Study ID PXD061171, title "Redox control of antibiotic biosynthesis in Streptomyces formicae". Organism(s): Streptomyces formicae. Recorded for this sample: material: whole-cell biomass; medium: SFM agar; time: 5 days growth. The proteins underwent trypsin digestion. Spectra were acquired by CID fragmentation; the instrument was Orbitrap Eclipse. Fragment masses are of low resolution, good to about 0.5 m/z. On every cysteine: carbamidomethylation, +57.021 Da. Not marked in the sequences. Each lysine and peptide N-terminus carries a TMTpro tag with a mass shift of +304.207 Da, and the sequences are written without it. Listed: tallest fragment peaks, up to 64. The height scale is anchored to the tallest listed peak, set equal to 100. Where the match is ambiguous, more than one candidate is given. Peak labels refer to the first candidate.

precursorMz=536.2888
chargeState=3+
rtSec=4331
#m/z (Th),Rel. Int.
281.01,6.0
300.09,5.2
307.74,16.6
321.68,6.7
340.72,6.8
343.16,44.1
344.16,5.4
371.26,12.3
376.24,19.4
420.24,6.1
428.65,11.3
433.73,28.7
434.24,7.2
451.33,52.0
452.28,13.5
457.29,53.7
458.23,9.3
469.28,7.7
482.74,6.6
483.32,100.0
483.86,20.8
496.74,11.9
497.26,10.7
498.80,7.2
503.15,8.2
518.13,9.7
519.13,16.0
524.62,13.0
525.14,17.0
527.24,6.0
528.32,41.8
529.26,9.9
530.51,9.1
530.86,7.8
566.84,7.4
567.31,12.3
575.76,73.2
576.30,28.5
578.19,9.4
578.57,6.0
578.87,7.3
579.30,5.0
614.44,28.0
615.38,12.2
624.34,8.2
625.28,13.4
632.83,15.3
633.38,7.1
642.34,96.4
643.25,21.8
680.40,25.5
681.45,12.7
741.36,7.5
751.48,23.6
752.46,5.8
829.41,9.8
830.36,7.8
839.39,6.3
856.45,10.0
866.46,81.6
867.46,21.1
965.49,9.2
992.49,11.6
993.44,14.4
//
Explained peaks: 343.16: y3 +PAR, 457.29: y4 +N, 528.32: y5 +A, 642.34: y6 +N, 321.68: y6^2+, 741.36: y7 +V, 371.26: y7^2+, 856.45: y8 +D, 428.65: y8^2+, 578.19: y11^2+ +DIA, 567.31: b2 +FD, 680.40: b3 +I, 751.48: b4 +A, 866.46: b5 +D, 965.49: b6 +V, 483.32: b6^2+, 575.76: b8^2+ +NA, 632.83: b9^2+ +N, 625.28: y6-17, 839.39: y8-17, 566.84: b8-18^2+, 530.51: parent-18^3+, 458.23: y4 13C, 529.26: y5 13C, 643.25: y6 13C, 752.46: b4 13C, 867.46: b5 13C
Peptide call: FDIADVNANPAR
Certainty: uncertain
Could also be: FDLADVNANPAR - uncertain
I/L variants: identical fragment masses.
Precursor neutral mass: 1605.845 Da